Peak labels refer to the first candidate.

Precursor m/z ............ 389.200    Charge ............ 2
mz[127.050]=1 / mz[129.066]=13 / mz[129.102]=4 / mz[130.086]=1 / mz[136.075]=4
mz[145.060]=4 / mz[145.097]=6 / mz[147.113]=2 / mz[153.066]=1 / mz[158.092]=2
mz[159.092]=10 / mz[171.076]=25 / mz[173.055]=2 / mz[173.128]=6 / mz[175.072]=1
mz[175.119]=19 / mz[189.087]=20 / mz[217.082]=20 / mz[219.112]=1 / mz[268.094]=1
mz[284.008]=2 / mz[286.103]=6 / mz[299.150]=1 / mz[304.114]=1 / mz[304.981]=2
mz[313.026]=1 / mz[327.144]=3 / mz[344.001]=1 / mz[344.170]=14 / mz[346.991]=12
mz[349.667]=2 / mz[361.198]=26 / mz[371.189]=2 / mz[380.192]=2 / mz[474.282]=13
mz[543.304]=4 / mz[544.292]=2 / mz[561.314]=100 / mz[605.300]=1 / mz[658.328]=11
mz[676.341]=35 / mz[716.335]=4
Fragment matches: {"175.12": "y1", "361.20": "y2", "474.28": "y3", "561.31": "y4", "676.34": "y5", "217.08": "b2", "304.11": "b3", "158.09": "y1-NH3", "344.17": "y2-NH3", "543.30": "y4-H2O", "544.29": "y4-NH3", "658.33": "y5-H2O", "286.10": "b3-H2O", "189.09": "a2", "380.19": "precursor-H2O 2+", "159.09": "imm W"}
Best candidate: TDSLWR
Reliability: 99%
Formula: C34H52N10O11 | Calculated mass: 776.3817 Da | Intensity explained: 73% | Stretches of unproven order: none

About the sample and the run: The material is from Homo sapiens. Fragmentation | HCD.